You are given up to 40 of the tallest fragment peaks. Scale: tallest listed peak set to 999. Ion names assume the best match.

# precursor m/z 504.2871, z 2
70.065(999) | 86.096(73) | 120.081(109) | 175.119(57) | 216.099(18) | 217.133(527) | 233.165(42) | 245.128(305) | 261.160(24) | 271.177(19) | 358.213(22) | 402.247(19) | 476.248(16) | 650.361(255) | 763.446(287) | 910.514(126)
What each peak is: 70.065 Imm-P, 86.096 Imm-L/I, 120.081 Imm-F, 175.119 y1+, 216.099 int. TN, 217.133 a2+, 233.165 int. FI-CO, 245.128 b2+, 261.160 int. FI, 271.177 y2-NH3+, 358.213 b3+, 402.247 y3+, 476.248 int. IFTN, 650.361 y5+, 763.446 y6+, 910.514 y7+
Possible identities: {"PFIFTNIR": 0.85}
Mods: none
Calculated monoisotopic mass: 1006.5600 Da
Error: -0.4 ppm
Share of listed intensity explained: 100%
Measured neutral mass: 1006.560 Da

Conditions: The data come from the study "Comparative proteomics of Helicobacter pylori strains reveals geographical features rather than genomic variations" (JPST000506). Sample conditions: organism: Helicobacter pylori. The sample was digested using trypsin.